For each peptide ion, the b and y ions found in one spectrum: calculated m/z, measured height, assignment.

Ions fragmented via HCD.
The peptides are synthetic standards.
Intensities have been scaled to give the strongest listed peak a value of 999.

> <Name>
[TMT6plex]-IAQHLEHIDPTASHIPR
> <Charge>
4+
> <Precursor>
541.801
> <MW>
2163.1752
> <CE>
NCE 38
# Peak m/z  intensity  assignment
175.119  311  y1
261.661  354  y4^2
272.172  655  y2
305.177  193  y5^2
340.208  494  b4^2
343.254  118  b1
353.536  32  b7^3
385.256  462  y3
391.219  75  y7^2
396.750  129  b5^2
414.291  172  b2
415.223  43  y11^3
429.573  591  b9^3
439.746  322  y8^2
458.237  11  y12^3
461.271  322  b6^2
461.924  21  b10^3
495.607  43  b11^3
495.932  21  y13^3
497.259  54  y9^2
522.315  322  y4
529.801  655  b7^2
542.350  849  b3
586.343  172  b8^2
593.983  54  b14^3
609.347  398  y5
622.331  54  y11^2
643.856  999  b9^2
679.409  269  b4
680.384  376  y6
692.383  32  b10^2
742.907  97  b11^2
743.394  75  y13^2
778.425  21  b12^2
781.432  140  y7
792.493  107  b5
821.941  21  b13^2
878.484  290  y8
921.536  193  b6
993.511  75  y9
1106.595  43  y10
//

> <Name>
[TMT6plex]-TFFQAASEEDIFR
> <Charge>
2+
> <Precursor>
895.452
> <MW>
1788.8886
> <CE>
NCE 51
# Peak m/z  intensity  assignment
175.119  999  y1
322.187  190  y2
331.218  889  b1
435.271  410  y3
478.286  719  b2
550.298  70  y4
625.355  430  b3
679.341  30  y5
753.413  370  b4
808.384  10  y6
824.450  110  b5
895.488  30  b6
966.453  10  y8
982.520  10  b7
1037.490  10  y9
//

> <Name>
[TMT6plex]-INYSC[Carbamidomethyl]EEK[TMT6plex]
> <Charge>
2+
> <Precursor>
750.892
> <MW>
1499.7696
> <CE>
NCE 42
# Peak m/z  intensity  assignment
343.254  849  b1
376.276  999  y1
457.297  869  b2
505.318  509  y2
620.361  370  b3
634.361  240  y3
707.393  200  b4
794.392  220  y4
867.423  100  b5
881.424  370  y5
996.466  150  b6
1044.487  200  y6
1125.508  80  b7
1158.530  250  y7
//

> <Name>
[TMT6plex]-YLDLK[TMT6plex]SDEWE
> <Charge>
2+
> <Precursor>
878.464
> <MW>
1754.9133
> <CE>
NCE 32
# Peak m/z  intensity  assignment
148.060  10  y1
334.140  20  y2
393.234  190  b1
506.318  120  b2
546.347  130  b5^2
589.863  60  b6^2
621.345  549  b3
647.376  999  b7^2
711.898  609  b8^2
734.429  80  b4
804.937  330  b9^2
1022.499  100  y6
1135.583  509  y7
1250.610  170  y8
1293.745  20  b7
1363.694  190  y9
1422.788  40  b8
//

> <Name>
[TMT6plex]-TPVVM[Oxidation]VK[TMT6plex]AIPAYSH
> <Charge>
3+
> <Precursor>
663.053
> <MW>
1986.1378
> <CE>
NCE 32
# Peak m/z  intensity  assignment
156.077  989  y1
243.109  549  y2
331.218  350  b1
406.172  150  y3
477.209  30  y4
527.339  100  b3
574.262  569  y5
607.858  20  y9^2
615.388  100  b7^2
626.407  100  b4
650.907  420  b8^2
687.346  20  y6
707.449  999  b9^2
730.910  10  y11^2
755.975  30  b10^2
758.383  10  y7
773.443  30  b5
791.494  270  b11^2
828.971  60  y13^2
872.511  20  b6
873.025  210  b12^2
916.541  290  b13^2
//

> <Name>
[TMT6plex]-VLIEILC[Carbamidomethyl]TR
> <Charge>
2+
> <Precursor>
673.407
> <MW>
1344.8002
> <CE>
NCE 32
# Peak m/z  intensity  assignment
175.119  360  y1
276.167  110  y2
329.239  989  b1
436.197  90  y3
442.323  559  b2
549.281  110  y4
555.407  330  b3
662.365  480  y5
684.449  689  b4
791.408  400  y6
797.533  529  b5
904.492  490  y7
910.617  410  b6
1017.576  999  y8
1070.648  130  b7
1171.696  80  b8
//

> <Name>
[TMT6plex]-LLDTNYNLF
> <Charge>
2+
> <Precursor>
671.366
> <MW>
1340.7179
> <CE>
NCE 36
# Peak m/z  intensity  assignment
166.086  50  y1
279.170  50  y2
343.254  120  b1
456.338  160  b2
571.365  460  b3
672.413  230  b4
786.456  999  b5
949.519  270  b6
1063.562  310  b7
//

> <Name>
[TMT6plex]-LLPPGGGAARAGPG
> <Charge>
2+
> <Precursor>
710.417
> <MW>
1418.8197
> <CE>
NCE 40
# Peak m/z  intensity  assignment
173.092  80  y2
230.114  40  y3
343.254  999  b1
434.225  110  y11^2
456.338  440  b2
457.252  30  y5
482.752  110  y12^2
528.289  20  y6
553.391  20  b3
560.345  20  b10^2
599.326  10  y7
656.347  10  y8
713.369  50  y9
770.390  120  y10
821.508  30  b7
867.443  220  y11
892.545  20  b8
964.496  609  y12
1077.580  110  y13
//

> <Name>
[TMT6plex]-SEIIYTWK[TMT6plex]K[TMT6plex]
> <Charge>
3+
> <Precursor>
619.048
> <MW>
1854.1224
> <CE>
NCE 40
# Peak m/z  intensity  assignment
317.202  230  b1
367.270  60  y2^2
376.276  599  y1
446.245  999  b2
460.310  110  y3^2
510.834  150  y4^2
559.329  869  b3
592.366  230  y5^2
648.908  180  y6^2
672.413  709  b4
705.450  140  y7^2
733.534  200  y2
740.434  90  b8^2
769.971  90  y8^2
835.476  350  b5
919.613  170  y3
936.524  250  b6
1020.661  290  y4
1122.603  50  b7
1183.724  290  y5
1296.808  130  y6
//

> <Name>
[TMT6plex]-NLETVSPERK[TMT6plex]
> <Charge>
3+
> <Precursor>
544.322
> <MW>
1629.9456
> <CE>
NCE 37
# Peak m/z  intensity  assignment
266.692  519  y2^2
344.213  420  b1
376.276  599  y1
379.740  240  y4^2
423.256  130  y5^2
457.297  470  b2
472.790  80  y6^2
523.314  779  y7^2
586.340  839  b3
587.835  240  y8^2
628.346  160  b9^2
644.377  639  y9^2
687.387  999  b4
758.472  180  y4
786.456  380  b5
845.504  220  y5
873.488  450  b6
944.573  60  y6
1045.620  90  y7
1099.583  130  b8
1174.663  100  y8
//